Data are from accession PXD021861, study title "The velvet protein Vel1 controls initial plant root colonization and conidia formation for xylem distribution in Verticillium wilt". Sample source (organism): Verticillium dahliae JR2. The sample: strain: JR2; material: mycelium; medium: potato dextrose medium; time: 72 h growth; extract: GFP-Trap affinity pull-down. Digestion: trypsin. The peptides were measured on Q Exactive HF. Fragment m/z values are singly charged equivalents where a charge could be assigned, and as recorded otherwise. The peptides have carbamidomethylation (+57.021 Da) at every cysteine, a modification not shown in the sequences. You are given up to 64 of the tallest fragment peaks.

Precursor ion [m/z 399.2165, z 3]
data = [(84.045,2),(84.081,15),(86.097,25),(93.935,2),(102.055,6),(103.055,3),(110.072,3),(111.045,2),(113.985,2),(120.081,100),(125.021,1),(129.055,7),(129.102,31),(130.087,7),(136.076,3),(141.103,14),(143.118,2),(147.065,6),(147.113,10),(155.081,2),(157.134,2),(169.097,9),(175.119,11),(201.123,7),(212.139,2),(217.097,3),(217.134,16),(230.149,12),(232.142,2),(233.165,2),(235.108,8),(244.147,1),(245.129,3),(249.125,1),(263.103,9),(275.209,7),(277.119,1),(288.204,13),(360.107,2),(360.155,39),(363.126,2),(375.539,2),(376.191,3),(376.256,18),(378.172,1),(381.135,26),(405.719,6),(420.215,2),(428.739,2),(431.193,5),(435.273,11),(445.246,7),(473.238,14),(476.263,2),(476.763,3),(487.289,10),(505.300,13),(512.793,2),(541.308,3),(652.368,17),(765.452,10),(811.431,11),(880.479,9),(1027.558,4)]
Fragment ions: 147.113 [y1] | 275.209 [y2] | 376.256 [y3] | 505.300 [y4] | 652.368 [y5] | 765.452 [y6] | 880.479 [y7] | 375.539 [y9+++] | 169.097 [b2] | 431.193 [b4] | 129.102 [y1-H2O] | 130.087 [y1-NH3] | 487.289 [y4-H2O] | 244.147 [y4-H2O++] | 141.103 [a2] | 212.139 [TK-H2O internal] | 217.134 [PF-CO internal] | 230.149 [TK internal] | 235.108 [FD-CO internal] | 245.129 [PF internal] | 249.125 [FE-CO internal] | 263.103 [FD internal] | 277.119 [FE internal] | 360.155 [PFD internal] | 473.238 [PFDL internal] | 84.045 [immonium E-H2O] | 84.081 [immonium K-NH3] | 86.097 [immonium L/I] | 102.055 [immonium E] | 120.081 [immonium F]
Potential peptides:
- APFDLFETKK (99%)
Modified residues: none
Chemical formula: C57H86N12O16
Precursor error: -0.7 ppm
Matched intensity: 73%
Cleavages seen: 9 of 9
Residues whose order the peaks leave open: none